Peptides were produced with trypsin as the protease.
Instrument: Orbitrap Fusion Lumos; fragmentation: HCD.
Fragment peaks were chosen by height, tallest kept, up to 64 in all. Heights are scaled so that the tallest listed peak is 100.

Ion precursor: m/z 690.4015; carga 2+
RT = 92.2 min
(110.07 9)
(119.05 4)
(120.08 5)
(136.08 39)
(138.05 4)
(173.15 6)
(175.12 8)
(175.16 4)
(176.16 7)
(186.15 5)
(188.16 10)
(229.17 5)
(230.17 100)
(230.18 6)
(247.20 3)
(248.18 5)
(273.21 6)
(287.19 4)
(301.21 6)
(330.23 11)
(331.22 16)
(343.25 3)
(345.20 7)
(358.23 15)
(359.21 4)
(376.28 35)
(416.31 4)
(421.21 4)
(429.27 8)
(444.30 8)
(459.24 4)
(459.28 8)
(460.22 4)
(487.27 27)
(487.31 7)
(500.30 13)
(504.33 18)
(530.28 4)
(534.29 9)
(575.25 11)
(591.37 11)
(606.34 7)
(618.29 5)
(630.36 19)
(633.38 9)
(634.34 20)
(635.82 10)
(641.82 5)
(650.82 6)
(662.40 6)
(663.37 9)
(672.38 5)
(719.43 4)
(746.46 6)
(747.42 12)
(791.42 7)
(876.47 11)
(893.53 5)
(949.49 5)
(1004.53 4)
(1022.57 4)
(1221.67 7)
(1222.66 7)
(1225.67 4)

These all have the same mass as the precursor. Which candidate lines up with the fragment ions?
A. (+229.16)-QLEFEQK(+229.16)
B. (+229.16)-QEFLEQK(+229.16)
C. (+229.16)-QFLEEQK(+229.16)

B
Series b and y, matched ions: 8 for A, 12 for B and 8 for C.

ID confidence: confident
Explained peaks: 120.08 imm. F | 230.17 whole tag | 330.23 a(1) | 358.23 b(1) | 376.28 y(1) | 459.28 a(2) | 487.27 b(2) | 487.31 y(2)-NH3 | 504.33 y(2) | 606.34 a(3) | 633.38 y(3) | 634.34 b(3) | 719.43 a(4) | 746.46 y(4) | 747.42 b(4) | 876.47 b(5) | 893.53 y(5) | 1004.53 b(6) | 1022.57 y(6)